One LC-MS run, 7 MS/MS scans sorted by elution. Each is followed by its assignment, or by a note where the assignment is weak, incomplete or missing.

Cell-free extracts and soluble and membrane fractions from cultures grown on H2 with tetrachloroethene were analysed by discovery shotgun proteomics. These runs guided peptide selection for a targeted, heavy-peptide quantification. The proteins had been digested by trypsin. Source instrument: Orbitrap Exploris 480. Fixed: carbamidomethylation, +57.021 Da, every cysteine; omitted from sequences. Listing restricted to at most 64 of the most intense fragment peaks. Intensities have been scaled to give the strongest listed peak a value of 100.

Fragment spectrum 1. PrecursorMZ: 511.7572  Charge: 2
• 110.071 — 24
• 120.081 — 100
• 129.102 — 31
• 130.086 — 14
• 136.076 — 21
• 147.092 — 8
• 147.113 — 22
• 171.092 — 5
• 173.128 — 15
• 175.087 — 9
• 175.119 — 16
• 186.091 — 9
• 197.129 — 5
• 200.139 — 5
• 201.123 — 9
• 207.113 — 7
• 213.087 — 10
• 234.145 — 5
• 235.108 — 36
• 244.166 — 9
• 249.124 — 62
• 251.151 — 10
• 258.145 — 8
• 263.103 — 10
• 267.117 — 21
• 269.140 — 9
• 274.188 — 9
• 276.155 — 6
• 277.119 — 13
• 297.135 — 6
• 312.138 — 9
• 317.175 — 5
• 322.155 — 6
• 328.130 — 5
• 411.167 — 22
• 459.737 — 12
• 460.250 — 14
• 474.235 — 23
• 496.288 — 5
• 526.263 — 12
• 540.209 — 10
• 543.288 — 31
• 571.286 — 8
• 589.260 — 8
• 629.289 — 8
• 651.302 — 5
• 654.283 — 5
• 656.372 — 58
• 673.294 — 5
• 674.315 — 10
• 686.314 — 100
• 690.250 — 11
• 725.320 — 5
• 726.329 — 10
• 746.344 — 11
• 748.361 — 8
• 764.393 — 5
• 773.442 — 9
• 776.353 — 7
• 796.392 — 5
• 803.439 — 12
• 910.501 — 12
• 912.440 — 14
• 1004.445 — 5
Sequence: no peptide assigned

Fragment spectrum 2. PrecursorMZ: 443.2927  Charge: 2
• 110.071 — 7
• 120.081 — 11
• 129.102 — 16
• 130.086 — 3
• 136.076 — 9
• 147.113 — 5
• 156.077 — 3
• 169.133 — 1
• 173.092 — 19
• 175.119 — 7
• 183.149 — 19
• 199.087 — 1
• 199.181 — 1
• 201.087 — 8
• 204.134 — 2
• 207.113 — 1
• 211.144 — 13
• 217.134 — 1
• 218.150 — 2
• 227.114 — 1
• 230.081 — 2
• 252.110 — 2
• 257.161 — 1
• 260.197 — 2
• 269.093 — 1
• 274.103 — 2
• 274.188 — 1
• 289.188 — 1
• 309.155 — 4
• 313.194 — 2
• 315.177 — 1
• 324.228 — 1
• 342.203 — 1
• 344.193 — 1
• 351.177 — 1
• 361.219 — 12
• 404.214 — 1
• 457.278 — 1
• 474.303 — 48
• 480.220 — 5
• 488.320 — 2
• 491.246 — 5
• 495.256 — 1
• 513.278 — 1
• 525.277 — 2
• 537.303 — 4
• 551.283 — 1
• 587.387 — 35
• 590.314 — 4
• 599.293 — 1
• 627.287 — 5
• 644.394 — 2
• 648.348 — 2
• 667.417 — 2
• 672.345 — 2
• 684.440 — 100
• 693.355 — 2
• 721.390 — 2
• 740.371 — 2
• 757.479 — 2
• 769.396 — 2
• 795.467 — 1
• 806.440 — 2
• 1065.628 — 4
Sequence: KLDLLVGK, probability 55%; alternatively other, probability 45%
Peaks accounted for: [(129.10, "y1-H2O"), (130.09, "y1-NH3"), (147.11, "y1"), (204.13, "y2"), (644.39, "y6"), (757.48, "y7")]
Probable second peptide in the scan: HNVEFLVSDAAK (3+), giving y2 218.15, b2 252.11, y3 289.19, b3 351.18, y4 404.21, b4 480.22, y5 491.25, y6 590.31, b5 627.29, b6 740.37

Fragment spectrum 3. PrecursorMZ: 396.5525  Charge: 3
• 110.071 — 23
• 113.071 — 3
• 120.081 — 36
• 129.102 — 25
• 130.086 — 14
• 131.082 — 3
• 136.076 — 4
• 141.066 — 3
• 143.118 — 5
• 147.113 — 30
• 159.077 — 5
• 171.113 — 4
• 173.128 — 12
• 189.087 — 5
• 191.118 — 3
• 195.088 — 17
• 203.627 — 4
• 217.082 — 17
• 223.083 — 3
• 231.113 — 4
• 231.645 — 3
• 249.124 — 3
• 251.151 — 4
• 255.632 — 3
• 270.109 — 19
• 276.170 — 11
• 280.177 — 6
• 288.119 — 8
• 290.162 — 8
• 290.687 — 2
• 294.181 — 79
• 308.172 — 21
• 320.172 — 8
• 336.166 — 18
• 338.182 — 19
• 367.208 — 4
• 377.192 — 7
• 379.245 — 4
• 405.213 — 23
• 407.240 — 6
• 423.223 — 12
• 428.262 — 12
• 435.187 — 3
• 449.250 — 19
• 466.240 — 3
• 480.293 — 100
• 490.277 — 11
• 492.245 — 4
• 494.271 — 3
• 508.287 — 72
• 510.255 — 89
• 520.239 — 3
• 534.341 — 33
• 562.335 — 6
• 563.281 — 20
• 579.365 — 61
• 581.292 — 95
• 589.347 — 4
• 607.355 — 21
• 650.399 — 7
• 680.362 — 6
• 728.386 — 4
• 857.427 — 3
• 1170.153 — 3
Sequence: none found

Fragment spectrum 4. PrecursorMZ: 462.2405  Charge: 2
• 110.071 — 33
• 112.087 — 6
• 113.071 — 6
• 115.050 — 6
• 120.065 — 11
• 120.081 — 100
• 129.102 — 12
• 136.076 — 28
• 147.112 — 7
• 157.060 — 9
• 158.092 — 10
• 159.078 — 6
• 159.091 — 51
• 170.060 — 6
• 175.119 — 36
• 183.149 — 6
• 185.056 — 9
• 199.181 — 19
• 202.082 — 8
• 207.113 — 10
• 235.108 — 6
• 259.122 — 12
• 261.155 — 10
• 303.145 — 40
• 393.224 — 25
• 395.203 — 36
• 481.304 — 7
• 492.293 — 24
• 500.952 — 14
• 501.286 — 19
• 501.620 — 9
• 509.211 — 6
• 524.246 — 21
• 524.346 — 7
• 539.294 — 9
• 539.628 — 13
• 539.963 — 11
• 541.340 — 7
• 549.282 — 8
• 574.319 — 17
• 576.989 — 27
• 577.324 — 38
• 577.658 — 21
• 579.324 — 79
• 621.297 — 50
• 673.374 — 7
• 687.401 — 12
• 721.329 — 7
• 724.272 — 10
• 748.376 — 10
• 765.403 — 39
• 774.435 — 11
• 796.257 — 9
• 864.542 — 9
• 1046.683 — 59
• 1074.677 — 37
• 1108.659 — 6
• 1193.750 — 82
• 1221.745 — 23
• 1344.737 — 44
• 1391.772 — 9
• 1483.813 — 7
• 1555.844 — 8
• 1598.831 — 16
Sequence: GTWSVAFR, probability 90%
Molecular formula: C43H62N12O11; Bond coverage: 5 of 7
Peaks accounted for: [(112.09, "Imm-R-NH3"), (120.08, "Imm-F"), (158.09, "y1-NH3"), (159.08, "b2"), (159.09, "Imm-W"), (175.12, "y1"), (393.22, "y3"), (492.29, "y4"), (579.32, "y5"), (748.38, "y6-NH3"), (765.40, "y6")]
Probable second peptide in the scan: LIDRPIRPLFPEGYR (4+), giving y3 395.20, y4 524.25, y5 621.30, b7 864.54, b9 1074.68, b10 1221.75, y11 1344.74

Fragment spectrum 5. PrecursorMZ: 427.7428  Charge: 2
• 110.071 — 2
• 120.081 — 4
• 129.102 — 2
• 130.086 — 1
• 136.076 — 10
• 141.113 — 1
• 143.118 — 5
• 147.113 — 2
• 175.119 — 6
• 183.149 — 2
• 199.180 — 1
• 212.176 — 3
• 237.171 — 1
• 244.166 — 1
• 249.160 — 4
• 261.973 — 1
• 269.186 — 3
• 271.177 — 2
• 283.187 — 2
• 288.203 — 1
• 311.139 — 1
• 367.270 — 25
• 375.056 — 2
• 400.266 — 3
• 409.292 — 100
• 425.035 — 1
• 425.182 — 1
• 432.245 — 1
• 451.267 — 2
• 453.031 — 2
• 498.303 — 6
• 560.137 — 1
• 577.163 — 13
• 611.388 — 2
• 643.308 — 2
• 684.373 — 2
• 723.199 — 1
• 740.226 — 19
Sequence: GLNYFLK, probability 40%; alternatively other, probability 60%
Peaks accounted for: [(120.08, "Imm-F"), (129.10, "y1-H2O"), (130.09, "y1-NH3"), (136.08, "Imm-Y"), (143.12, "a2"), (147.11, "y1"), (684.37, "y5")]

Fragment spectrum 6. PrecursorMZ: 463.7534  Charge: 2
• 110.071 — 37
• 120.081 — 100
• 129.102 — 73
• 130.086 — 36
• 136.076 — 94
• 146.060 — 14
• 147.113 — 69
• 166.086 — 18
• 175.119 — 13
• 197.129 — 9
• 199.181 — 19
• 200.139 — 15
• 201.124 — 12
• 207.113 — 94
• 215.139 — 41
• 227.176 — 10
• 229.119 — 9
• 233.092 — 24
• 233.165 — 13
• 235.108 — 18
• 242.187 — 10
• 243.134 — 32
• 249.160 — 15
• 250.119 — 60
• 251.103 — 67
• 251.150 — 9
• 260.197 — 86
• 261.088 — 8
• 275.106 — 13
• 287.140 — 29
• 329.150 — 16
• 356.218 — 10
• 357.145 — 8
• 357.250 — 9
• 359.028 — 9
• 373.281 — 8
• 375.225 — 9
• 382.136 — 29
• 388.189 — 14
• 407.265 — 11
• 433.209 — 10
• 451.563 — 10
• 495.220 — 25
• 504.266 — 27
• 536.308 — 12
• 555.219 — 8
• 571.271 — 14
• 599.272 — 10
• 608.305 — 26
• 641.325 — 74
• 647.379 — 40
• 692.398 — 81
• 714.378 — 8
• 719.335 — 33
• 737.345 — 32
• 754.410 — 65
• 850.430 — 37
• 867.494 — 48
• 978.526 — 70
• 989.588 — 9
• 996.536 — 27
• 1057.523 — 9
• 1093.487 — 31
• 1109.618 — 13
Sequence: SFGVEFLK, probability 90%
Molecular formula: C45H67N9O12; Bond coverage: 5 of 7
Peaks accounted for: [(120.08, "Imm-F"), (129.10, "y1-H2O"), (130.09, "y1-NH3"), (147.11, "y1"), (207.11, "a2"), (235.11, "b2"), (242.19, "y2-H2O"), (260.20, "y2"), (407.27, "y3"), (433.21, "int FGVE"), (536.31, "y4"), (692.40, "y6")]

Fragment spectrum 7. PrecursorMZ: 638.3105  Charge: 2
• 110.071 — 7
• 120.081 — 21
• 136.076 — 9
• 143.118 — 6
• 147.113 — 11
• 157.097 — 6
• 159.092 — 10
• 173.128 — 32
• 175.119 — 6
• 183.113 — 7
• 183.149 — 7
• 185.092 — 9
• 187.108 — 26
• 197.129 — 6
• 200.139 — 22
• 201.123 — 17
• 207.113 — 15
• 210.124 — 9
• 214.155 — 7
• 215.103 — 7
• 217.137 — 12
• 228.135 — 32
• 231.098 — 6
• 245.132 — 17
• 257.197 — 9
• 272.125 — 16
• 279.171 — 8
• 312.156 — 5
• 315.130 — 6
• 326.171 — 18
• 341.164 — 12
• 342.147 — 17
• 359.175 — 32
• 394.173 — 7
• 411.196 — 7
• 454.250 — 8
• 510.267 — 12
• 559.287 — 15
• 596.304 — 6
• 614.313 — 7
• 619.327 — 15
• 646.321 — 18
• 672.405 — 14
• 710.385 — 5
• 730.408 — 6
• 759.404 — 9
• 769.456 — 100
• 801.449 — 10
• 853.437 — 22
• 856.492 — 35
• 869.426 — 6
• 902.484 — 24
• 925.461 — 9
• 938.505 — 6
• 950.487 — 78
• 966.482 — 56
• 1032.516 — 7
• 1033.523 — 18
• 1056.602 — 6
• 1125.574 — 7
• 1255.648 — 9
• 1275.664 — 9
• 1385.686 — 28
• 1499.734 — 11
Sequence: not identified